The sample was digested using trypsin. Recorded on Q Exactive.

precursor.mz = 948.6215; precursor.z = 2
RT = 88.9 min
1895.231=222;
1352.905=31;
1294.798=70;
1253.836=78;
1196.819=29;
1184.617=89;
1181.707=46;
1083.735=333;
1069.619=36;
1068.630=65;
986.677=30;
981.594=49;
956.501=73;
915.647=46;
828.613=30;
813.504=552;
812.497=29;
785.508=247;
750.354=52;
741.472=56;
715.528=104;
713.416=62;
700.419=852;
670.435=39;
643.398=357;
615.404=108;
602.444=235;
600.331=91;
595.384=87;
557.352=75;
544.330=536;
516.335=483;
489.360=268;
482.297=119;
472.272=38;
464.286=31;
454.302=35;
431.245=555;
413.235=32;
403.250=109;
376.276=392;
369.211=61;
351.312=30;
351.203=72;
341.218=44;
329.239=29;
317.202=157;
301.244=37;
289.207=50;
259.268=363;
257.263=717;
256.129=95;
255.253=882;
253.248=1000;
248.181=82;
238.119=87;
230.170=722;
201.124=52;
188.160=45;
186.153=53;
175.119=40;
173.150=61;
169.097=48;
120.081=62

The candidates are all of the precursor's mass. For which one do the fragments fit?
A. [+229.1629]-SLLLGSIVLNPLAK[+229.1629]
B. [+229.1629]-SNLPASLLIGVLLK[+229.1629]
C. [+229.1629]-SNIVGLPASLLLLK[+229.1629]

Candidate C.

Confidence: near certain
Peak assignments:
700.419  b_5
230.170  tag ion
431.245  b_2
813.504  b_6
544.330  b_3
516.335  a_3
376.276  y_1
643.398  b_4
1083.735  y_8
489.360  y_2
785.508  a_6
602.444  y_3
317.202  b_1
482.297  internal-PASLL
403.250  a_2
615.404  a_4
715.528  y_4
256.129  internal-PAS
238.119  internal-PAS-H2O
595.384  internal-PASLLL
1253.836  y_10
1294.798  b_11
1068.630  b_9
369.211  internal-LPAS
201.124  internal-SL
289.207  a_1
981.594  b_8
169.097  internal-PA
1181.707  b_10
915.647  y_6
413.235  b_2-H2O
1352.905  y_11
828.613  y_5
986.677  y_7
1196.819  y_9